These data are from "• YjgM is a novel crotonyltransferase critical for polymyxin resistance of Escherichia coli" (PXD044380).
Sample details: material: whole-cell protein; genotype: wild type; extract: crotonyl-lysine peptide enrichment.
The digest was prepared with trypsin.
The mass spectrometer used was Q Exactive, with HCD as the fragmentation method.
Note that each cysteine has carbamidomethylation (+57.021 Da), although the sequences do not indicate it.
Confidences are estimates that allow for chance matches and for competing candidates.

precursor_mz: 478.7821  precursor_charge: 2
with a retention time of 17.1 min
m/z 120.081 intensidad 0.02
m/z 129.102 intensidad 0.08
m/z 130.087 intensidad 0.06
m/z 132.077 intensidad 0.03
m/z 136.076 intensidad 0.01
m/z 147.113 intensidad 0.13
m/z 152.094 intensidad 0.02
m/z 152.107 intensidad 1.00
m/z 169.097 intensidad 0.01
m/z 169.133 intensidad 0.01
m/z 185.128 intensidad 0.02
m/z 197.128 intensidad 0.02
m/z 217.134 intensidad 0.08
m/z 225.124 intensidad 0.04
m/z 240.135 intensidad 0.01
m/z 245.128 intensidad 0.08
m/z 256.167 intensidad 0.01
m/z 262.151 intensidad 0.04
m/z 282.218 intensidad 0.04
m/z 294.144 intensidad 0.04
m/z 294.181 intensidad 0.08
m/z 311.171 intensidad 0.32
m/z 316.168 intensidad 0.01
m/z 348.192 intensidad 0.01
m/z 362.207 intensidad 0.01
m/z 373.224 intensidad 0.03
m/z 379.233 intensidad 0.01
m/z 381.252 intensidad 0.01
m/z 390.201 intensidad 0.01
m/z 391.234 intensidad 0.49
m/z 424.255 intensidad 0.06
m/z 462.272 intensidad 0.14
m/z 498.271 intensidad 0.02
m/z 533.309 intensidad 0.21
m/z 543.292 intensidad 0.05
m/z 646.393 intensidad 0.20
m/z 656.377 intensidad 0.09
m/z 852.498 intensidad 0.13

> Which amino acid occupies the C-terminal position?
Lysine, symbol K.

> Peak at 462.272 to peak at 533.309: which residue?
The residue matching the gap of 71.037 is alanine (A), residue mass 71.037.

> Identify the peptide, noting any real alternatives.
- NK(+68.03)IAAPFK: 99%

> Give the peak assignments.
F immonium 120.081 | y1-H2O 129.102 | y1-NH3 130.087 | y1 147.113 | internal-AP 169.097 | internal-IA 185.128 | internal-PF-CO 217.134 | internal-AAP 240.135 | internal-PF 245.128 | internal-IAA 256.167 | b2-NH3 294.144 | y2 294.181 | b2 311.171 | internal-APF 316.168 | y3-H2O 373.224 | internal-K(+68.03)IA 381.252 | y3 391.234 | b3 424.255 | y4 462.272 | y5 533.309 | y6 646.393

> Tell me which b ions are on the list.
b2 and b3.

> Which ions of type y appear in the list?
y1, y2, y3, y4, y5 and y6.

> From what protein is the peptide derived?
Protein RecA (recA, P0A7G8), residues 250 to 257.